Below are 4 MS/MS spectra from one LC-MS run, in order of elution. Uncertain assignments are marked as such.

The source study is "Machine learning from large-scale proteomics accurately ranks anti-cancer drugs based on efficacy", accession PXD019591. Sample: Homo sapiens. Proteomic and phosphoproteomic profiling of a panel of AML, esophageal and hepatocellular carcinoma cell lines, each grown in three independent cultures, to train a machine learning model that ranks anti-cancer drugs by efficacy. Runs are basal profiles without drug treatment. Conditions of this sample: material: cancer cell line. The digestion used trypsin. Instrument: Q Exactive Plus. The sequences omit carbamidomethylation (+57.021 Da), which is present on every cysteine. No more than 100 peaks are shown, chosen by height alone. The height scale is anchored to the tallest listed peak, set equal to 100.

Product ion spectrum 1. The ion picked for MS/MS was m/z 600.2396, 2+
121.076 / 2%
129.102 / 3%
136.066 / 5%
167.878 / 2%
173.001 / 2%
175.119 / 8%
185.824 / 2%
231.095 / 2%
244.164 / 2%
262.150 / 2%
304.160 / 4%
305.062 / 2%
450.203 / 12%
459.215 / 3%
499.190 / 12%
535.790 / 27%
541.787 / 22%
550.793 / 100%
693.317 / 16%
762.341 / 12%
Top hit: TTHS[Phospho]PYEER
Estimated confidence: very high
Modifications: phosphorylation on S4; Molecular formula: C47H71N14O21P; Monoisotopic mass: 1198.4656 Da; Mass error: -0.8 ppm; Protein: Putative RNA-binding protein 15B (RBM15B, Q8NDT2); Taxon: Homo sapiens
Interpreted peaks: 175.119 -> y1, 304.160 -> y2, 450.203 -> y7-H3PO4++, 499.190 -> y7++, 693.317 -> y5, 762.341 -> y6-H3PO4

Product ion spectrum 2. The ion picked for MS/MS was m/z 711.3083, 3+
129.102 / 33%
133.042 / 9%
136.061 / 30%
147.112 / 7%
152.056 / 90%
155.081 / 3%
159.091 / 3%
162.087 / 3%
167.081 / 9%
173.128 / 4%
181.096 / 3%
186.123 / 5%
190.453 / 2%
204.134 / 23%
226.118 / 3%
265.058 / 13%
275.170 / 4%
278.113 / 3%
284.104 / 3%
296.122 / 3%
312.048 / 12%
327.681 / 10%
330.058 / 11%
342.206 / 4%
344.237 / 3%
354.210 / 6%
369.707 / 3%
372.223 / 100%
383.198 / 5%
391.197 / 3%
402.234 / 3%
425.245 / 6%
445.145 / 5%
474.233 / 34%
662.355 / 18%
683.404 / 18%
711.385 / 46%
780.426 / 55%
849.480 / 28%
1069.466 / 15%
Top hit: KVSSSS[Phospho]PQSGCPS[Phospho]PTIPAGK
Estimated confidence: low
Also possible: KVSSS[Phospho]SPQSGCPS[Phospho]PTIPAGK - very low; KVSSSSPQS[Phospho]GCPS[Phospho]PTIPAGK - very low
The site of the modification is ambiguous.
Protein: Putative Polycomb group protein ASXL2 (ASXL2, Q76L83); Taxon: Homo sapiens
Interpreted peaks under the best match: 129.102 -> y1-H2O, 133.042 -> immonium C(cam), 147.112 -> y1, 186.123 -> y2-H2O, 204.134 -> y2, 226.118 -> int. PAG, 275.170 -> y3, 342.206 -> y7++, 354.210 -> y4-H2O, 372.223 -> y4, 402.234 -> b4, 425.245 -> y9-H3PO4++, 474.233 -> y9++, 683.404 -> y7, 849.480 -> y9-H3PO4

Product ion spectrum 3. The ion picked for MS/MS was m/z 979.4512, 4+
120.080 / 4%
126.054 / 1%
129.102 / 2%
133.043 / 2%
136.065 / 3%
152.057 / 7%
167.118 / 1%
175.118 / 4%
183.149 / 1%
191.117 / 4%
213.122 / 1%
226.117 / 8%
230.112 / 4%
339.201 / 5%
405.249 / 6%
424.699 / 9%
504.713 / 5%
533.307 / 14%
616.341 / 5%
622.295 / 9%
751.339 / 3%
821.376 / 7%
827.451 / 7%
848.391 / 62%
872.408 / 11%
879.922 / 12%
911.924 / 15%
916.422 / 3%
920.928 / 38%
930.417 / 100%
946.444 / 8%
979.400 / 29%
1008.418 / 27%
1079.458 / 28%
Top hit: AFPQLGGRPGPEGEGS[Phospho]LESQPPPLQTQACPESSCLR
Estimated confidence: moderate
Also possible: AFPQLGGRPGPEGEGSLES[Phospho]QPPPLQTQACPESSCLR - very low
The site of the modification is ambiguous.
Protein: Protein HEXIM1 (HEXIM1, O94992); Taxon: Homo sapiens
Interpreted peaks under the best match: 120.080 -> immonium F, 133.043 -> immonium C(cam), 175.118 -> y1, 191.117 -> a2, 226.117 -> int. PQ, 230.112 -> int. QT, 339.201 -> int. PQL, 405.249 -> int. PPPL, 424.699 -> y7++, 504.713 -> y8++, 533.307 -> int. PPPLQ, 622.295 -> y5, 751.339 -> y6, 827.451 -> b8, 848.391 -> y7, 872.408 -> y15++, 911.924 -> y16-H2O++, 920.928 -> y16++, 930.417 -> b18++, 1008.418 -> y8, 1079.458 -> y9

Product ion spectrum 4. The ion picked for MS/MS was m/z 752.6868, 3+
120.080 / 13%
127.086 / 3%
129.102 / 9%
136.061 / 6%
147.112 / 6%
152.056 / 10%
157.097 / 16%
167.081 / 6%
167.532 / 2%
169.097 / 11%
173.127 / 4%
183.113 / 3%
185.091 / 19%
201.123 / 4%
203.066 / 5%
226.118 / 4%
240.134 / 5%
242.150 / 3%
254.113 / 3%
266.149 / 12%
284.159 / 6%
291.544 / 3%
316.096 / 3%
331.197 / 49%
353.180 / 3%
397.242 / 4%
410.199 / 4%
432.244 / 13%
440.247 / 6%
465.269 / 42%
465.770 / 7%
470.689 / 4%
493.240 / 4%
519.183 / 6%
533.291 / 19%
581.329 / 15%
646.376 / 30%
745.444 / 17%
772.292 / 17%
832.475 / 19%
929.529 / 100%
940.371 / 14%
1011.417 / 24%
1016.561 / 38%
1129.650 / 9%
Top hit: DSMNATST[Phospho]PAALSPSVLTTPSK
Estimated confidence: low
Also possible: DSMNATS[Phospho]TPAALSPSVLTTPSK - very low; DSMNAT[Phospho]STPAALSPSVLTTPSK - very low
The site of the modification is ambiguous.
Protein: Protein HIRA (HIRA, P54198); Taxon: Homo sapiens
Interpreted peaks under the best match: 129.102 -> y1-H2O, 147.112 -> y1, 157.097 -> y3-H2O++, 167.081 -> int. SP-H2O, 169.097 -> int. PA, 173.127 -> int. LS-CO, 183.113 -> int. LS-H2O, 185.091 -> int. SP, 201.123 -> int. LS, 203.066 -> b2, 240.134 -> int. PAA, 266.149 -> int. PSV-H2O, 284.159 -> int. PSV, 316.096 -> b3-H2O, 331.197 -> y3, 397.242 -> int. PSVL, 432.244 -> y4, 440.247 -> int. PAALS, 465.269 -> y9++, 465.770 -> y9++ isotope, 519.183 -> b5, 533.291 -> y5, 646.376 -> y6, 745.444 -> y7, 832.475 -> y8, 929.529 -> y9, 1016.561 -> y10, 1129.650 -> y11